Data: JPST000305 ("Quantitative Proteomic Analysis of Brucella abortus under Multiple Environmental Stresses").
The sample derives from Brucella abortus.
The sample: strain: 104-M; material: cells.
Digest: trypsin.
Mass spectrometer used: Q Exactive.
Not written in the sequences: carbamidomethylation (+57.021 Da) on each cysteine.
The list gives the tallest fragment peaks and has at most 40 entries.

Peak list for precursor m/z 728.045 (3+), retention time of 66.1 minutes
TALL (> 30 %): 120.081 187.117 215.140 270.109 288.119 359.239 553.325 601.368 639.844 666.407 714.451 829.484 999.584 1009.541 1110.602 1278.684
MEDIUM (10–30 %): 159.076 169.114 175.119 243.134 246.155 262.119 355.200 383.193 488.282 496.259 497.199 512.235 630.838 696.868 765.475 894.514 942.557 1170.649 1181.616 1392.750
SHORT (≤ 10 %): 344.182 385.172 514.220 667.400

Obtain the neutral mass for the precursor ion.
It comes to 2181.113 Da, via (m/z − 1.00728) × 3.

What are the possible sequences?
GETIEIFNPATDEVIGHIAR
Estimated confidence: 0.99

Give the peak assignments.
175.119 is y1; 246.155 is y2; 359.239 is y3; 553.325 is y5; 666.407 is y6; 765.475 is y7; 894.514 is y8; 1009.541 is y9; 1110.602 is y10; 1181.616 is y11; 1278.684 is y12; 639.844 is y12^2; 1392.750 is y13; 696.868 is y13^2; 288.119 is b3; 630.838 is y12-H2O^2; 270.109 is b3-H2O; 383.193 is b4-H2O; 512.235 is b5-H2O; 159.076 is a2; 215.140 is int. TI; 243.134 is int. IE; 262.119 is int. FN; 344.182 is int. ETI; 385.172 is int. PATD; 120.081 is F immonium
Likely interfering peptide: LGDGNGLDIIEAIR (2+), giving 488.282 is y4; 601.368 is y5; 714.451 is y6; 829.484 is y7; 999.584 is y9; 1170.649 is y11